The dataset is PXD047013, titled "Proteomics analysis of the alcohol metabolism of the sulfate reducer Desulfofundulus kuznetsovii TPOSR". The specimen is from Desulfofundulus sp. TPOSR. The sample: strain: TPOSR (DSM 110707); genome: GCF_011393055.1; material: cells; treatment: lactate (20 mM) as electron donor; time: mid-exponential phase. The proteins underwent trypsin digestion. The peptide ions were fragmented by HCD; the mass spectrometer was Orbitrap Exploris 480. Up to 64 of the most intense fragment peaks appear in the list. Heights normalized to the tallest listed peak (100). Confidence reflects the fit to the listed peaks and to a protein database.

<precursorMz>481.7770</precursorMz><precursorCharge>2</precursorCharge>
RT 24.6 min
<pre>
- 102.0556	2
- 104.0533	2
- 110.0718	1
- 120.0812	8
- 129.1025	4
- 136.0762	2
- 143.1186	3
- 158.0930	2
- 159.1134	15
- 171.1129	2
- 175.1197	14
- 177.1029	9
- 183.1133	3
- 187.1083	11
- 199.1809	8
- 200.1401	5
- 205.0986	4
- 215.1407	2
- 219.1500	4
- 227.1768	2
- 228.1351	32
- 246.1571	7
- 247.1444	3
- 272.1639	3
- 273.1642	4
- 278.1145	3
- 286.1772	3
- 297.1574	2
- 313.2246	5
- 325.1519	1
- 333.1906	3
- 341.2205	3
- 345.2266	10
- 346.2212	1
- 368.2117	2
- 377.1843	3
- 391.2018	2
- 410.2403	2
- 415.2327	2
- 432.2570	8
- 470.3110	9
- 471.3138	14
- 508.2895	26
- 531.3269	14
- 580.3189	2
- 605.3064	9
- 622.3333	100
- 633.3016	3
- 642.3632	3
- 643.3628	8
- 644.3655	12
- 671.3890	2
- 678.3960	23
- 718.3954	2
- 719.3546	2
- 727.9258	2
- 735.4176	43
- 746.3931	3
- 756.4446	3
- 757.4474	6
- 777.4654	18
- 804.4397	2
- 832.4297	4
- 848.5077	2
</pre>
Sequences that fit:
- GGLINYVAR (confidence 99%)
Modifications: none | Monoisotopic mass: 961.5345 Da | Precursor error: +5.1 ppm | Bonds covered: 7 of 8 | Order not fixed by the main ion series: none
Assignments:
136.08 imm(Y)
143.12 internal GL-CO
158.09 y1-NH3
171.11 internal GL
175.12 y1
199.18 internal LI-CO
200.14 a3
227.18 internal LI
228.14 b3
246.16 y2
278.11 internal NY
313.22 a4
341.22 b4
345.23 y3
368.21 y6^2
377.18 internal NYV
391.20 internal INY
508.29 y4
605.31 y5-NH3
622.33 y5
718.40 y6-NH3
735.42 y6
848.51 y7